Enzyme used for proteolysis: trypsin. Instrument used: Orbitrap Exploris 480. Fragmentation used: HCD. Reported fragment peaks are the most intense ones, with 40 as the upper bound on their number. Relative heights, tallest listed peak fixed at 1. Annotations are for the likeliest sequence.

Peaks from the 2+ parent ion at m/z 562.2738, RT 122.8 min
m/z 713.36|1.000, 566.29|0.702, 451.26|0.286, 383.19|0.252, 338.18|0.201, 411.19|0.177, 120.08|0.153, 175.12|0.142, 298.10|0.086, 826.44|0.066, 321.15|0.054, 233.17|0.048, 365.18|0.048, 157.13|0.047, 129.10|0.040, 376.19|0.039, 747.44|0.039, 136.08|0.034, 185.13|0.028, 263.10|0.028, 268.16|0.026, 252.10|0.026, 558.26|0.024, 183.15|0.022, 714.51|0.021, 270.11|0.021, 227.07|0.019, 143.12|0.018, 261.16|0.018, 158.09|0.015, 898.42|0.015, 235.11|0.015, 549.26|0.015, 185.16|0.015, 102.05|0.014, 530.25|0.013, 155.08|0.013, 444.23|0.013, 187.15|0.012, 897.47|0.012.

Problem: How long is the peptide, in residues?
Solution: 9 amino acid residues.

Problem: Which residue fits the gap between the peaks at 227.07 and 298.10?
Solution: Between the peaks lies a gap of 71.03, matching alanine (A), for which the residue mass is 71.04.

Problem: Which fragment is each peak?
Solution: immonium F at 120.08, immonium Y at 136.08, int(AL-CO) at 157.13, y1-NH3 at 158.09, y1 at 175.12, int(AL) at 185.13, b2 at 227.07, int(LF-CO) at 233.17, int(LF) at 261.16, int(FD) at 263.10, a3 at 270.11, b3 at 298.10, y2-NH3 at 321.15, y2 at 338.18, int(LFD) at 376.19, a4 at 383.19, b4 at 411.19, y3 at 451.26, y4-NH3 at 549.26, b5 at 558.26, y4 at 566.29, y5 at 713.36, y6 at 826.44, y7 at 897.47

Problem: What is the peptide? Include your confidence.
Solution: [-17.0265]-QDALFDIYR
Est. probability: 0.99

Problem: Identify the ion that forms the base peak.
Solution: The signal at m/z 713.36 is annotated y5: the last 5 residues (FDIYR), charge 1+.